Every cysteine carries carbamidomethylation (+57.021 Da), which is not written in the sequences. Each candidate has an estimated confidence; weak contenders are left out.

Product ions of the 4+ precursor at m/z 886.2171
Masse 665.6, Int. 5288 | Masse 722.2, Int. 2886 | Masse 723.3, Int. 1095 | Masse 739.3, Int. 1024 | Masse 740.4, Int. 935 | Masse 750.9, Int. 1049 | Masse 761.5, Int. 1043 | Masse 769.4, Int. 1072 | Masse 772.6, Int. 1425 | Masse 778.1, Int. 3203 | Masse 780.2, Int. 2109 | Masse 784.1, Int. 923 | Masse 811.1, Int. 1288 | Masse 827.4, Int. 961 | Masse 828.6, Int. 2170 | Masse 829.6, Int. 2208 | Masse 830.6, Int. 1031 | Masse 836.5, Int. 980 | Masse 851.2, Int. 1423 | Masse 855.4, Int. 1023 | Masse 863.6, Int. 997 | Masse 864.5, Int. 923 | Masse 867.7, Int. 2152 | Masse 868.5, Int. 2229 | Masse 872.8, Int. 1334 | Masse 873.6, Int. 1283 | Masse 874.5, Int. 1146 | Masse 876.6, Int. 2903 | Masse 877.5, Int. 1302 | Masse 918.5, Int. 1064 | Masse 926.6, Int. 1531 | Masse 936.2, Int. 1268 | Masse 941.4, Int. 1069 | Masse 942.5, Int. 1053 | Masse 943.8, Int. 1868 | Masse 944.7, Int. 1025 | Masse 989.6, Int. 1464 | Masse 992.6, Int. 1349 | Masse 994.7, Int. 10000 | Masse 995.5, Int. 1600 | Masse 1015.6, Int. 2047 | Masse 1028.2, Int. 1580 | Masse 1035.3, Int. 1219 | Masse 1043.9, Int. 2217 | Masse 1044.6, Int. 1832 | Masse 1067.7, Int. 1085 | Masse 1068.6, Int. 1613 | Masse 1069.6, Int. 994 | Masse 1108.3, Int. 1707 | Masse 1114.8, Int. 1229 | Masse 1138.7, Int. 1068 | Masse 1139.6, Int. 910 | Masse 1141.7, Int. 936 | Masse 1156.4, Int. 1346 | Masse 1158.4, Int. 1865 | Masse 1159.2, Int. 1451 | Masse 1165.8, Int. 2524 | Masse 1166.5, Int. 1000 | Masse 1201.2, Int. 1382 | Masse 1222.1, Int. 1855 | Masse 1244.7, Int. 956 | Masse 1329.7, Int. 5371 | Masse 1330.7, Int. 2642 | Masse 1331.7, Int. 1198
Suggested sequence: KVIQESLQQSADQVTSQLAEATAQNTELLNKR
Reliability: 90%
Lower-ranked matches: nothing close
PTMs: none
Chemical formula: C148H253N45O55
Calculated mass: 3540.8384 Da
Error: +0.3 ppm
Matched intensity: 27%
Cleavages seen: 11 of 31
Source protein: Huntingtin-interacting protein 1 (A0A8W8KGD1)
Position in protein: 493-524
Organism: Magallana gigas
Residues whose order the peaks leave open: K1-Q8, Q13-V14, S16-Q17, E20-T26, E27-R32
Fragment ions:
Masse 665.6, Int. 5288 n/a | Masse 722.2, Int. 2886 n/a | Masse 723.3, Int. 1095 n/a | Masse 739.3, Int. 1024 n/a | Masse 740.4, Int. 935 n/a | Masse 750.9, Int. 1049 n/a | Masse 761.5, Int. 1043 n/a | Masse 769.4, Int. 1072 n/a | Masse 772.6, Int. 1425 y6 | Masse 778.1, Int. 3203 b14^2 | Masse 780.2, Int. 2109 n/a | Masse 784.1, Int. 923 n/a | Masse 811.1, Int. 1288 n/a | Masse 827.4, Int. 961 n/a | Masse 828.6, Int. 2170 b15^2 | Masse 829.6, Int. 2208 n/a | Masse 830.6, Int. 1031 n/a | Masse 836.5, Int. 980 n/a | Masse 851.2, Int. 1423 n/a | Masse 855.4, Int. 1023 n/a | Masse 863.6, Int. 997 n/a | Masse 864.5, Int. 923 n/a | Masse 867.7, Int. 2152 n/a | Masse 868.5, Int. 2229 n/a | Masse 872.8, Int. 1334 n/a | Masse 873.6, Int. 1283 n/a | Masse 874.5, Int. 1146 n/a | Masse 876.6, Int. 2903 n/a | Masse 877.5, Int. 1302 n/a | Masse 918.5, Int. 1064 n/a | Masse 926.6, Int. 1531 b8 | Masse 936.2, Int. 1268 b17^2 | Masse 941.4, Int. 1069 n/a | Masse 942.5, Int. 1053 n/a | Masse 943.8, Int. 1868 n/a | Masse 944.7, Int. 1025 n/a | Masse 989.6, Int. 1464 n/a | Masse 992.6, Int. 1349 b18^2 | Masse 994.7, Int. 10000 y18^2 | Masse 995.5, Int. 1600 n/a | Masse 1015.6, Int. 2047 n/a | Masse 1028.2, Int. 1580 b19^2 | Masse 1035.3, Int. 1219 n/a | Masse 1043.9, Int. 2217 n/a | Masse 1044.6, Int. 1832 n/a | Masse 1067.7, Int. 1085 n/a | Masse 1068.6, Int. 1613 n/a | Masse 1069.6, Int. 994 n/a | Masse 1108.3, Int. 1707 y20^2 | Masse 1114.8, Int. 1229 n/a | Masse 1138.7, Int. 1068 n/a | Masse 1139.6, Int. 910 n/a | Masse 1141.7, Int. 936 b10 | Masse 1156.4, Int. 1346 n/a | Masse 1158.4, Int. 1865 n/a | Masse 1159.2, Int. 1451 n/a | Masse 1165.8, Int. 2524 y21^2 | Masse 1166.5, Int. 1000 n/a | Masse 1201.2, Int. 1382 y22^2 | Masse 1222.1, Int. 1855 n/a | Masse 1244.7, Int. 956 y23^2 | Masse 1329.7, Int. 5371 n/a | Masse 1330.7, Int. 2642 n/a | Masse 1331.7, Int. 1198 n/a

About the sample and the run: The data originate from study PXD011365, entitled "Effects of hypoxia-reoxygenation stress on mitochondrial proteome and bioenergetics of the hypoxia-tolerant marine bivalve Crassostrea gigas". Species sampled: Magallana gigas. Recorded for this sample: material: gill mitochondria; extract: phosphoprotein-enriched mitochondrial proteins. The enzyme used for digestion was trypsin. Fragments were measured at unit resolution, so match them within 0.5 m/z.